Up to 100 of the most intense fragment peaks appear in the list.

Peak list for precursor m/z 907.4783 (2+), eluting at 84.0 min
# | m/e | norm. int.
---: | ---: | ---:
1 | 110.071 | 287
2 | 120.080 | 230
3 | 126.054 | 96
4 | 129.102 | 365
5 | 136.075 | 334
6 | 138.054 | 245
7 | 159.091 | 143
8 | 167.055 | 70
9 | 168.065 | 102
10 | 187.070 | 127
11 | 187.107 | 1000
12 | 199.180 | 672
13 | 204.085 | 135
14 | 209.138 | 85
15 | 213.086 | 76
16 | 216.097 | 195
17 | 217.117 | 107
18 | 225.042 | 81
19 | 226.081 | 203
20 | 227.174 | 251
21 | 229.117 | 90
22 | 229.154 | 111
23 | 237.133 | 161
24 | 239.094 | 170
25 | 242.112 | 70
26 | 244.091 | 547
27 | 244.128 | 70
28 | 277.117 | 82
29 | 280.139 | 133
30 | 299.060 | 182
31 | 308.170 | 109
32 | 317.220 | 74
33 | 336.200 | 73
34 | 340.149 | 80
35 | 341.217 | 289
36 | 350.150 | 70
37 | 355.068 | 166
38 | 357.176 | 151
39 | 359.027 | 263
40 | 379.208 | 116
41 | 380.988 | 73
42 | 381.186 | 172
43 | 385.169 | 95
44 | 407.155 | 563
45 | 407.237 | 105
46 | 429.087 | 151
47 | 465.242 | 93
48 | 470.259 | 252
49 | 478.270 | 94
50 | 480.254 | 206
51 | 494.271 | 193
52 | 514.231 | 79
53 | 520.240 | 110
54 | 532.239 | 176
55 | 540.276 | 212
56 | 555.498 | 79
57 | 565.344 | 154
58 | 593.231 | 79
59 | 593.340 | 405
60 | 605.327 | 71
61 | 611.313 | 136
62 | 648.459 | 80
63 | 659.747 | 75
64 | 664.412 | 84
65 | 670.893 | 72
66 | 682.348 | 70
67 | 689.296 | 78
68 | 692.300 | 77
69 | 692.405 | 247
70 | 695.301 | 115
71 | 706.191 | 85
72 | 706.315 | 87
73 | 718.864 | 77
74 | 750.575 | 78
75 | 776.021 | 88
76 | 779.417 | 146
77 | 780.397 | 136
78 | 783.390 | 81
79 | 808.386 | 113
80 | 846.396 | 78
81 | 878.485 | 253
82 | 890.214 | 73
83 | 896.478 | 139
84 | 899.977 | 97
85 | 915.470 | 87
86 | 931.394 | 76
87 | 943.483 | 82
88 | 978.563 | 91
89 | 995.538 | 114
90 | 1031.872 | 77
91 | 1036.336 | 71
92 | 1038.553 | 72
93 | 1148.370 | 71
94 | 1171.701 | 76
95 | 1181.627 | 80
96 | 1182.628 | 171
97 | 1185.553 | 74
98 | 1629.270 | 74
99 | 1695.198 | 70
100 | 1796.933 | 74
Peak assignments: 540.276 (y5) | 611.313 (y6 +A) | 682.348 (y7 +A) | 783.390 (y8 +T) | 896.478 (y9 +L) | 995.538 (y10 +V) | 1181.627 (y11 +W) | 227.174 (b2 +LI) | 341.217 (b3 +N) | 470.259 (b4 +E) | 187.070 (y2-H2O) | 199.180 (a2) | 244.128 (internal-TAA) | 280.139 (internal-AAH) | 308.170 (internal-AHV) | 336.200 (internal-HVV) | 357.176 (internal-INE) | 379.208 (internal-AAHV) | 381.186 (internal-TAAH) | 407.155 (internal-NEY) | 407.237 (internal-AHVV) | 465.242 (internal-HVVE) | 520.240 (internal-INEY) | 593.231 (internal-NEYW) | 110.071 (immonium H) | 136.075 (immonium Y) | 159.091 (immonium W)
Interpretation: LINEYWVLTAAHVVEG
Probability: 99%
Chemical formula: C85H128N20O24
Calculated mass: 1812.9410 Da
Error: +0.6 ppm
Cleavages seen: 10 of 15
Protein match: Complement C1s subcomponent (C1S, P09871)
Residues whose order the peaks leave open: H12-G16

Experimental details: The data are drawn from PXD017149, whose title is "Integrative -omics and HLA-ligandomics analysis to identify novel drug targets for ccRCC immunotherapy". Sample: Homo sapiens. Sample conditions: material: tumor tissue; clinical group: clear cell renal cell carcinoma; extract: HLA class II peptides (Tü39 and L243 immunoprecipitation). These are peptides measured without any protease digest. Run on LTQ Orbitrap, fragmented with HCD.